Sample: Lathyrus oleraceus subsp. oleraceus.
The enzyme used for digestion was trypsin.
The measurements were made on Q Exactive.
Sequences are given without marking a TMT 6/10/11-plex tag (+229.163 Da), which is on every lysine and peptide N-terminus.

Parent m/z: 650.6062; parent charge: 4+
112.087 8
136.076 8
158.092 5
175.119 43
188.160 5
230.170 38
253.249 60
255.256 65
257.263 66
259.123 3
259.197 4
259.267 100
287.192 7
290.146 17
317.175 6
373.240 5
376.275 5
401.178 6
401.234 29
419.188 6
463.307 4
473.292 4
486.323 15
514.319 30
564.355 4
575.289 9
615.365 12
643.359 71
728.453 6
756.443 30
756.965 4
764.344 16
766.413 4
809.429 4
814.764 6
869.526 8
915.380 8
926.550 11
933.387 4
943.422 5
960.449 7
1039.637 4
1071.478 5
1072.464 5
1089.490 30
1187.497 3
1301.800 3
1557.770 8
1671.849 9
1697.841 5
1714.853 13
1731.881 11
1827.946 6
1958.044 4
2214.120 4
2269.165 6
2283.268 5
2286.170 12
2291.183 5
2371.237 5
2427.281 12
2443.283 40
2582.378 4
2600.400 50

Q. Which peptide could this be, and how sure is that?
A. GNLELLGLKNEQQEREDR
Assignment confidence: fairly high, 90%
Competing matches: nothing close

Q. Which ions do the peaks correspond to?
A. [(643.359, "b4"), (175.119, "y1"), (230.170, "whole tag"), (756.443, "b5"), (514.319, "b3"), (1089.490, "y8"), (401.234, "b2"), (290.146, "y2"), (486.323, "a3"), (615.365, "a4"), (926.550, "b7"), (575.289, "y4"), (869.526, "b6"), (112.087, "imm. R-NH3"), (960.449, "y7"), (287.192, "b1"), (728.453, "a5"), (419.188, "y3"), (401.178, "y3-H2O"), (373.240, "a2"), (158.092, "y1-NH3"), (1071.478, "y8-H2O"), (1072.464, "y8-NH3"), (943.422, "y7-NH3"), (259.197, "a1"), (1039.637, "b8")]

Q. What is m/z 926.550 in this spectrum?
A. For m/z 926.550, the assignment is b7: the first 7 residues (GNLELLG), charge 1+.

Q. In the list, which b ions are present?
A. b1, b2, b3, b4, b5, b6, b7 and b8.

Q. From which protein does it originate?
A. Convicilin (CVCA, P13915, Pisum sativum), residues 435 to 452; it is shared, with other genes numbering 3.